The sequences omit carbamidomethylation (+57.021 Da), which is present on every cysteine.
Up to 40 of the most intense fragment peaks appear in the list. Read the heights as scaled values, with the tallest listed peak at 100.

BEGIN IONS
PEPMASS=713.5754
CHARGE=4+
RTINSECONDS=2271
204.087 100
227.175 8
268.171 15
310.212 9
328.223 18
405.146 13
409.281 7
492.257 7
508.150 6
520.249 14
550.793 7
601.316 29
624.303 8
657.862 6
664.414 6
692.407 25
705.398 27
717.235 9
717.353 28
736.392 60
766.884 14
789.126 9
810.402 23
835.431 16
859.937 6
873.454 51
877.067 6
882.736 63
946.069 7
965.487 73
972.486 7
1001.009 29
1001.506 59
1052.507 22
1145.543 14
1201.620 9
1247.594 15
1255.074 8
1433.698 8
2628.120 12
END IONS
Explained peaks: 520.249 [y6] | 835.431 [y9] | 972.486 [y10] | 1247.594 [y13] | 624.303 [y13++] | 1433.698 [y15] | 717.353 [y15++] | 766.884 [y16++] | 810.402 [y17++] | 859.937 [y18++] | 965.487 [y20++] | 1001.009 [y21++] | 1145.543 [y23++] | 405.146 [MSGE internal] | 1001.506 [y21++ isotope]
Likeliest peptide: [+43.0058]-SRMSGECAPNVSVSVSTSHTTISGGGSR (prob. 0.90)
Mods: carbamylation on the N-terminus
Molecular formula: C111H187N39O45S2
Monoisotopic mass: 2850.2985 Da
Precursor error: -9.1 ppm
Bond coverage: 11 of 27
Protein: Keratin, type II cytoskeletal 1 (KRT1, P04264)
Protein's organism: Homo sapiens
Observed mass: 2850.272 Da
Residues the ladder does not order: S1-G5, E6-C7, P9-N10, S14-V15, S16-S18, T20-I22, S23-R28

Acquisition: Taxonomy: Homo sapiens. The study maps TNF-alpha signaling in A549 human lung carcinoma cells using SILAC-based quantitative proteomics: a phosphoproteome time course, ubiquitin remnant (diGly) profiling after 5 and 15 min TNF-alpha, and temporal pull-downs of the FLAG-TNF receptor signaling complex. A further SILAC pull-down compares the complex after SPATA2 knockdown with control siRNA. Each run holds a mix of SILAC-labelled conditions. Conditions of this sample: strain: A549; material: cells; treatment: TNF-alpha; extract: FLAG-TNF receptor complex pull-down, in-gel digestion; method: SILAC labelling; fraction: 4. Fragmentation used: HCD.